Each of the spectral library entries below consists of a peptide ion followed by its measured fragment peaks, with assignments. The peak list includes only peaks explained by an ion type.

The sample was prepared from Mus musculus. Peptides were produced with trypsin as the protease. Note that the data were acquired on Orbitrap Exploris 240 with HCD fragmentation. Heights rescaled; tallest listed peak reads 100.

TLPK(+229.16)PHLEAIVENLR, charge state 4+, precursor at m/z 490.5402
pic 110.0698 / 44 (H immonium)
pic 112.0857 / 9 (R-NH3 immonium)
pic 175.1164 / 48 (y1+)
pic 187.1412 / 100 (a2+)
pic 207.1206 / 10 (PH-CO internal)
pic 213.1561 / 6 (IV internal)
pic 215.1358 / 7 (b2+)
pic 230.1664 / 37 (tag ion)
pic 235.1154 / 41 (PH internal)
pic 244.0886 / 7 (EN internal)
pic 251.1463 / 10 (HL internal)
pic 271.1722 / 7 (y2-NH3+)
pic 288.1985 / 9 (y2+)
pic 314.1661 / 7 (LEA internal)
pic 402.2393 / 27 (y3+)
pic 427.3177 / 8 (PK(+229.16)-CO internal)
pic 452.2766 / 13 (b6++)
pic 455.3116 / 27 (PK(+229.16) internal)
pic 513.2697 / 12 (y4-H2O+)
pic 514.2568 / 7 (y4-NH3+)
pic 531.2792 / 41 (y4+)
pic 548.2703 / 14 (PHLEA internal)
pic 568.3931 / 6 (LPK(+229.16) internal)
pic 573.3389 / 10 (b8++)
pic 608.8569 / 19 (b9++)
pic 630.3460 / 37 (y5+)
pic 669.4395 / 11 (b4+)
pic 689.4187 / 12 (PK(+229.16)PH internal)
pic 814.4625 / 11 (y7+)
pic 925.5027 / 7 (y8-H2O+)
pic 943.5045 / 39 (y8+)
pic 1056.5886 / 18 (y9+)
Confidence: 99%

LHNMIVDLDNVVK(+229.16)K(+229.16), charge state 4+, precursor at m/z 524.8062
pic 110.0698 / 17 (H immonium)
pic 201.1202 / 15 (DL-CO internal)
pic 215.0994 / 9 (VD internal)
pic 223.1517 / 6 (a2+)
pic 229.1143 / 8 (DL internal)
pic 230.0733 / 5 (DN internal)
pic 230.1666 / 31 (tag ion)
pic 246.0865 / 8 (NM internal)
pic 251.1463 / 38 (b2+)
pic 359.1700 / 6 (NMI internal)
pic 365.1876 / 35 (b3+)
pic 367.2650 / 39 (y2++)
pic 376.2698 / 45 (y1+)
pic 383.1425 / 5 (HNM internal)
pic 416.7980 / 100 (y3++)
pic 466.3310 / 27 (y4++)
pic 468.2314 / 10 (a4+)
pic 496.2253 / 46 (b4+)
pic 514.8377 / 5 (y5-NH3++)
pic 572.3514 / 19 (y6-NH3++)
pic 580.8637 / 34 (y6++)
pic 581.3134 / 7 (a5+)
pic 609.3082 / 31 (b5+)
pic 637.4077 / 8 (y7++)
pic 686.4036 / 6 (y8-NH3++)
pic 694.9164 / 12 (y8++)
pic 708.3732 / 8 (b6+)
pic 733.5223 / 6 (y2+)
pic 823.3990 / 16 (b7+)
Confidence: 99%

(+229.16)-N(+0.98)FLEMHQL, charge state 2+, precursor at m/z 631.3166
pic 110.0697 / 100 (H immonium)
pic 120.0792 / 6 (F immonium)
pic 132.1001 / 3 (y1+)
pic 230.1663 / 17 (tag ion)
pic 241.1077 / 2 (MH-CO internal)
pic 242.1463 / 14 (y2-H2O+)
pic 243.1304 / 12 (y2-NH3+)
pic 260.1558 / 2 (y2+)
pic 266.1205 / 8 (HQ internal)
pic 269.1024 / 4 (MH internal)
pic 345.1914 / 36 (b1+)
pic 390.1942 / 2 (FLE internal)
pic 397.1580 / 3 (MHQ internal)
pic 397.2132 / 5 (y3+)
pic 492.2580 / 19 (b2+)
pic 511.2253 / 2 (y4-NH3+)
pic 565.7704 / 2 (b7++)
pic 577.3459 / 5 (a3+)
pic 605.3395 / 23 (b3+)
pic 706.3853 / 20 (a4+)
pic 716.3685 / 1 (b4-H2O+)
pic 734.3793 / 91 (b4+)
pic 837.4229 / 15 (a5+)
pic 865.4181 / 48 (b5+)
pic 974.4796 / 2 (a6+)
pic 1002.4747 / 2 (b6+)
Confidence: 99%

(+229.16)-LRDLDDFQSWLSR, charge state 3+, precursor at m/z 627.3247
pic 112.0852 / 16 (R-NH3 immonium)
pic 120.0790 / 83 (F immonium)
pic 158.0901 / 18 (y1-NH3+)
pic 159.0893 / 84 (W immonium)
pic 175.1162 / 63 (y1+)
pic 230.1666 / 27 (tag ion)
pic 245.1210 / 15 (y2-NH3+)
pic 250.1780 / 9 (b2++)
pic 262.1464 / 11 (y2+)
pic 274.1142 / 16 (SW internal)
pic 307.6902 / 37 (b3++)
pic 343.2491 / 26 (b1+)
pic 364.2314 / 11 (b4++)
pic 375.2286 / 17 (y3+)
pic 421.7444 / 76 (b5++)
pic 479.2561 / 100 (b6++)
pic 552.7884 / 11 (b7++)
pic 561.3050 / 34 (y4+)
pic 597.3469 / 39 (b3-NH3+)
pic 616.8165 / 17 (b8++)
pic 617.3184 / 19 (b8++ M+1)
pic 621.6540 / 14 (prec-NH3+++)
pic 648.3358 / 68 (y5+)
pic 651.3287 / 23 (b9-H2O++)
pic 660.3320 / 29 (b9++)
pic 710.4253 / 13 (b4-NH3+)
pic 759.3695 / 14 (y6-NH3+)
pic 776.3915 / 34 (y6+)
pic 825.4543 / 15 (b5-NH3+)
pic 906.4398 / 10 (y7-NH3+)
pic 923.4605 / 54 (y7+)
pic 940.4791 / 31 (b6-NH3+)
pic 957.5032 / 28 (b6+)
pic 1038.4806 / 36 (y8+)
pic 1319.6526 / 11 (b9+)
Confidence: 99%